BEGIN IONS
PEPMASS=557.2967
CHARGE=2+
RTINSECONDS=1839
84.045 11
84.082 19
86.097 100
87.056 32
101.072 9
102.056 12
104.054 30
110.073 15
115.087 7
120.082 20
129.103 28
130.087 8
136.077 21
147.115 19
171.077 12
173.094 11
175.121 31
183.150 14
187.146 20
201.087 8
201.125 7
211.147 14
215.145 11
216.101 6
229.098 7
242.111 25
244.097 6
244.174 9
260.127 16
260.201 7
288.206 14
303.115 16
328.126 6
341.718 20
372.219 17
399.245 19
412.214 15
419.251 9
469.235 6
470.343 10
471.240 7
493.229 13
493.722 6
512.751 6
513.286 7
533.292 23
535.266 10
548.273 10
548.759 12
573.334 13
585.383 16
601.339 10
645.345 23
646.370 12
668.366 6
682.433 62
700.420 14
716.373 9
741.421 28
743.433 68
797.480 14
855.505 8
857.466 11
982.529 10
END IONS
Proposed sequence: MGNEPPISLR
Estimated confidence: very strong
Competing matches: none found
PTMs: none
Monoisotopic mass: 1112.5648 Da
Mass error: +12.6 ppm
Backbone bonds with an ion: 6 of 9
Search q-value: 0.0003
Taxon: Homo sapiens
Peptide ends: one end was not made by the enzyme
Fragment annotation: 86.097 = imm. L/I, 682.433 = y6, 87.056 = imm. N, 175.121 = y1, 104.054 = imm. M, 341.718 = y6++, 303.115 = b3, 585.383 = y5, 288.206 = y2, 102.056 = imm. E, 84.045 = imm. E-H2O, 982.529 = y9

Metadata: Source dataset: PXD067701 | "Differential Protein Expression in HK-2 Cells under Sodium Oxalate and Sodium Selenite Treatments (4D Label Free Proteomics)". Source species: Homo sapiens. Urea lysis, FASP trypsin digestion; nanoLC (EASY nLC 1200, 30 cm C18, 150 min gradient) on Q Exactive HF-X, data-dependent acquisition, HCD top 60. Conditions of this sample: strain: HK-2; material: cells. enzyme=trypsin. Precursors were fragmented using HCD.